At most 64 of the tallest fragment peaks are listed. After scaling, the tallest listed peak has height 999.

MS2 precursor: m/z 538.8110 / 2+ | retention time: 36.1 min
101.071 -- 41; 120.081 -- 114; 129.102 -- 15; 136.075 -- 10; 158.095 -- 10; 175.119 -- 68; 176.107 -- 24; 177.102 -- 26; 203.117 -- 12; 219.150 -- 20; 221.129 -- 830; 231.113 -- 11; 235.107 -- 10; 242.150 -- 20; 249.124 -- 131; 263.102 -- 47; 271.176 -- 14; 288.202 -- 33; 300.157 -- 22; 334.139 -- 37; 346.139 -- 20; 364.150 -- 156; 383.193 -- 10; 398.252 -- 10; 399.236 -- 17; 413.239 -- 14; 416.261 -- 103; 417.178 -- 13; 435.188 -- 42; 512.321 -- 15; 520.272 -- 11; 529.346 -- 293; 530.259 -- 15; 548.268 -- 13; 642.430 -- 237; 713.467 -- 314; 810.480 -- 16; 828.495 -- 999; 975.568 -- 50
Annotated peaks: 175.119 y1 +R, 288.202 y2 +I, 416.261 y3 +Q, 529.346 y4 +L, 642.430 y5 +L, 713.467 y6 +A, 828.495 y7 +D, 975.568 y8 +F, 249.124 b2 +TF, 364.150 b3 +D, 435.188 b4 +A, 548.268 b5 +L, 158.095 y1-NH3, 271.176 y2-NH3, 398.252 y3-H2O, 399.236 y3-NH3, 512.321 y4-NH3, 810.480 y7-H2O, 231.113 b2-H2O, 346.139 b3-H2O, 417.178 b4-H2O, 530.259 b5-H2O, 221.129 a2, 235.107 internal FD-CO, 242.150 internal LQ, 263.102 internal FD, 300.157 internal DAL, 334.139 internal FDA, 413.239 internal DALL, 101.071 immonium Q, 120.081 immonium F
Hits: {"TFDALLQIR": "confident"}
Molecular formula: C49H81N13O14
Monoisotopic mass: 1075.6026 Da
Error: +4.5 ppm
Explained intensity: 97%
Bonds covered: 8 of 8
Neutral mass: 1075.607 Da
Cleavage: one end was not made by the enzyme
Residues whose order the peaks leave open: none

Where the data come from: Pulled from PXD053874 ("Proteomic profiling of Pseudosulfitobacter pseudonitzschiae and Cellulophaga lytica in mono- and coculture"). The study covers Cellulophaga lytica and Pseudosulfitobacter pseudonitzschiae. Proteins were proteolysed with trypsin. Fragmentation was carried out by HCD, with Orbitrap Exploris 480 as the instrument.